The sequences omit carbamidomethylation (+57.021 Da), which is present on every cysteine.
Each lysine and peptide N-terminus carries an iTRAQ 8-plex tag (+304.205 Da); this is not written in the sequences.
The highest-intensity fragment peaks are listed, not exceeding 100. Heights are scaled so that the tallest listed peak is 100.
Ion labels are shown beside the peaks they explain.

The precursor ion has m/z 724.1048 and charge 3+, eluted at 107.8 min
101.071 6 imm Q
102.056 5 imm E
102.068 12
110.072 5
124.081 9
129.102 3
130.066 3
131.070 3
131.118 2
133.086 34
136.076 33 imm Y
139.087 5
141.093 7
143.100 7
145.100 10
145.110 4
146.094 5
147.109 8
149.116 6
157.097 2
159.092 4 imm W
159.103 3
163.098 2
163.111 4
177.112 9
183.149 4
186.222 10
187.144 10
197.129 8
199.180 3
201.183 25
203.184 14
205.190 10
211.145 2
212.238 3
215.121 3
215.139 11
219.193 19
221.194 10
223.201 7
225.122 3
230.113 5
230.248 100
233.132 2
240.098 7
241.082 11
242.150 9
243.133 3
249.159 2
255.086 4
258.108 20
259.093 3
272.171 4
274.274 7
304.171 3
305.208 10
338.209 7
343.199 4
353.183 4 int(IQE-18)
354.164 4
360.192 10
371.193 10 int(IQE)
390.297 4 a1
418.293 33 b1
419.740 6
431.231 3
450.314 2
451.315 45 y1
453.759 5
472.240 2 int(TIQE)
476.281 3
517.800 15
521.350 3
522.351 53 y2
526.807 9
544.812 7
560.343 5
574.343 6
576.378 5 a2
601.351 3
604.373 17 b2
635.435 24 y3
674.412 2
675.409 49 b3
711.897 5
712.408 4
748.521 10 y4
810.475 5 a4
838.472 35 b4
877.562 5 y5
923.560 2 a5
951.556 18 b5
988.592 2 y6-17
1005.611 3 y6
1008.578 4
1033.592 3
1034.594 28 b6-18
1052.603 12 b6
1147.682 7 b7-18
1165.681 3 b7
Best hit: LWAYLTIQELLAK
Confidence in the match: 99%
Not ruled out: n/a
Chemical formula: C90[13C]14H168N22[15N]2O25
Calculated monoisotopic mass: 2169.3023 Da
Share of listed intensity explained: 42%
Cleavages seen: 12 of 12
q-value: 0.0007
From protein: Inter-alpha-trypsin inhibitor heavy chain H1 (ITIH1, P19827)
Neutral mass: 2169.293 Da

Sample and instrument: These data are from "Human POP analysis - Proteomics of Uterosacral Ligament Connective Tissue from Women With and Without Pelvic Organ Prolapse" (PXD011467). The sample analysed here came from Homo sapiens. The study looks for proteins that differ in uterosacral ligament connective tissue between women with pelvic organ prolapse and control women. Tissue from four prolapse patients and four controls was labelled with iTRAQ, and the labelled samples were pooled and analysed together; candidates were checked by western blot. The proteins were cleaved with trypsin. The mass spectrometer was Q Exactive.